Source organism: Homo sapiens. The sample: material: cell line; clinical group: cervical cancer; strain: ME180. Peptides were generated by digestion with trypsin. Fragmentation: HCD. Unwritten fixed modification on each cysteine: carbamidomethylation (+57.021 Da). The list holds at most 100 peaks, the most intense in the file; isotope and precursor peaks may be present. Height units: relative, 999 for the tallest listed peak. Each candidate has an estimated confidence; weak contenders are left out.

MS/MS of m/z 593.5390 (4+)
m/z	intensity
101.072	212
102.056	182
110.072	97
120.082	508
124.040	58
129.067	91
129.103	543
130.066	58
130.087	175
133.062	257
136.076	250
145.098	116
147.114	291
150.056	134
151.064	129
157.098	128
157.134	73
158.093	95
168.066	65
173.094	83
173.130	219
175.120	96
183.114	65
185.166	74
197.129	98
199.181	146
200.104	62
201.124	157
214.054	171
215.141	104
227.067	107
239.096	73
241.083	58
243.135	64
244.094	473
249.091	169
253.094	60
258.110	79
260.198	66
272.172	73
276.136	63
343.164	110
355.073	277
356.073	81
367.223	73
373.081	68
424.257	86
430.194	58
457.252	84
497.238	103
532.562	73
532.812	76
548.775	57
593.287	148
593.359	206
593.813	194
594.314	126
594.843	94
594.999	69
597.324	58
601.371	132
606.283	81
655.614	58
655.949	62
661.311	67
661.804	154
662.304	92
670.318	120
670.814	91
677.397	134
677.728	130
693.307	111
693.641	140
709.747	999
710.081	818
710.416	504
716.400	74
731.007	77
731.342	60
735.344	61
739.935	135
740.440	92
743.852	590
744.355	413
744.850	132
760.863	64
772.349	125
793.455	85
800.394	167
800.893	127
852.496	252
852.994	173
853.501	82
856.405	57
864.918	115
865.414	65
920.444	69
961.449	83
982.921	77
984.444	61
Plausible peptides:
1. DQVTAQEIFQDNHEDGPTAKK	99%
PTMs: none
Formula: C100H155N29O38
Theoretical neutral mass: 2370.1088 Da
Error: +7.6 ppm
Intensity explained: 36%
Bond coverage: 11 of 20
Organism: Homo sapiens
Measured neutral mass: 2370.127 Da
Order taken from the database: D1-Q2, T4-Q6, N12-E14, G16-K20
Assignments:
y13++: 743.852
y1-H2O: 129.103
imm F: 120.082
b2: 244.094
a7: 744.355
y1: 147.114
imm Q: 101.072
imm E: 102.056
y1-NH3: 130.087
y14++: 800.394
y12-NH3++: 661.804
y6: 601.371
y14++ iso1: 800.893
b7: 772.349
y12++: 670.318
y15++: 864.918
b3: 343.164
b2-NH3: 227.067
b5-H2O: 497.238
imm H: 110.072
y12-NH3++ iso1: 662.304
y12++ iso1: 670.814
y11++: 606.283
y7: 716.400
y12-H2O++: 661.311
y15++ iso1: 865.414
y13-NH3++: 735.344
internal TAQE: 430.194
y15-NH3++: 856.405
y10++: 548.775